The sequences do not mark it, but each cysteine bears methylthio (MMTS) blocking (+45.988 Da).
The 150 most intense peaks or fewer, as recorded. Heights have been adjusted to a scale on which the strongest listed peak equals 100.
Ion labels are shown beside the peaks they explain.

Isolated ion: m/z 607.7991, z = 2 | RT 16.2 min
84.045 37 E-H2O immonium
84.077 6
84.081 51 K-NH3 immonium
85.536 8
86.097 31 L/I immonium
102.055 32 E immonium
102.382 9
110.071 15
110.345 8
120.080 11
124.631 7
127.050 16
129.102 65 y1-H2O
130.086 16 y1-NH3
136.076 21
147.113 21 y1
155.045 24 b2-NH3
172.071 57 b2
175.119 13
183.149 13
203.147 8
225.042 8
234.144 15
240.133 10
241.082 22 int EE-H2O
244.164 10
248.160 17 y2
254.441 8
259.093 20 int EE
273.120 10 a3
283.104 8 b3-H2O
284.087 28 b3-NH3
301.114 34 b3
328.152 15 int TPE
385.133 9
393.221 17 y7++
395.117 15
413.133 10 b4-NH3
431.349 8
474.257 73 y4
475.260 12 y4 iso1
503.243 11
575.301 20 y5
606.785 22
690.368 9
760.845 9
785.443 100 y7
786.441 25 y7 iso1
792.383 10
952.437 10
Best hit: GNEEPITPETK
Probability: 99%
Competing matches: none
Mods: none
Formula: C51H83N13O21
Theoretical neutral mass: 1213.5826 Da
Precursor mass error: +0.8 ppm
Matched intensity: 72%
Cleavages seen: 7 of 10
Source protein: Annexin (LOC103507710, A0A1S4E9R1)
Location: 291-301
Taxon: Diaphorina citri
Order not fixed by the main ion series: G1-N2, P5-I6, P8-E9

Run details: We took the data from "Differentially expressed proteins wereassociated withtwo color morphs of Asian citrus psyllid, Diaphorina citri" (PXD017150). Biological source: Diaphorina citri. Digestion: trypsin. The experiment used Q Exactive as its mass spectrometer.